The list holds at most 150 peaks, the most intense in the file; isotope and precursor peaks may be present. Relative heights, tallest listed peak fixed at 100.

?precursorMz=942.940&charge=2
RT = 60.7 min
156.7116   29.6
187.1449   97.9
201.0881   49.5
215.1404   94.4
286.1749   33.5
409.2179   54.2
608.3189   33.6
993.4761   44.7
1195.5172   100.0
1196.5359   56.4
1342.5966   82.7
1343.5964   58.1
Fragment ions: y3+ (409.2179); y5+ (608.3189); y8+ (993.4761); y10+ (1195.5172); y11+ (1342.5966); b2+ (215.1404); b3+ (286.1749); a2+ (187.1449); int AE (201.0881); y11+ isotope (1343.5964)
Best hit: TLAEQFSDQEQAQSFR
Probability: 45%
Runners-up: TIAEQFSDQEQAQSFR (confidence 45%)

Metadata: Species listed for the study: Streptococcus pneumoniae TIGR4 and Streptococcus pneumoniae D39. Cleaved with trypsin. The instrument was Q Exactive HF, and the fragmentation method was HCD.